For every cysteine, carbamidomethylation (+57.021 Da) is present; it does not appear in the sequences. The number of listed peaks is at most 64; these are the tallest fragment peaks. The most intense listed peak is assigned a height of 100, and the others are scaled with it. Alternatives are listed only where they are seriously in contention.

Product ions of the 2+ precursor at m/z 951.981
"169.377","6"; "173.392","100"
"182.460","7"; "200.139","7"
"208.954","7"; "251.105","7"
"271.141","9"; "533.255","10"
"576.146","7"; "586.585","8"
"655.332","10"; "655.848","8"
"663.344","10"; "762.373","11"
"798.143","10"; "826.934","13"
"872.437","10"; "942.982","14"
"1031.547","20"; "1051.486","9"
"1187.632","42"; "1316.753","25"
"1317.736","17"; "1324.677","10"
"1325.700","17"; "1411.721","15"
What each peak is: 1031.55 y_9, 1187.63 y_11, 1324.68 y_12, 1411.72 y_13, 826.93 y_15^2, 251.11 b_2, 872.44 b_8, 942.98 prec-H2O^2
Rank 1: SYLQSHGVEVTTESPLR
Confidence in the match: 0.90
Also possible: none
Modifications: none | Chemical formula: C82H131N23O29 | Share of listed intensity explained: 32% | Neutral mass: 1901.947 Da | Residues whose order the peaks leave open: S1-Y2, L3-Q4, G7-V8, E9-R17

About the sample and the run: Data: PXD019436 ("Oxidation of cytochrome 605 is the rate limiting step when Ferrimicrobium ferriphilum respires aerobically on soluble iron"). Organism: Ferrimicrobium acidiphilum DSM 19497. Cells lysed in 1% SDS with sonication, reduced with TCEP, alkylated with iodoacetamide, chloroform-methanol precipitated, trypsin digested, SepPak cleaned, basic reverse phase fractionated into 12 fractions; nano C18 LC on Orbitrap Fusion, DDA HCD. Sample conditions: run type: fraction series; strain: DSM 19497; material: cells; fraction: basic reverse phase fraction 08. Cleaved with trypsin. How were the spectra acquired? On Orbitrap Fusion, using HCD.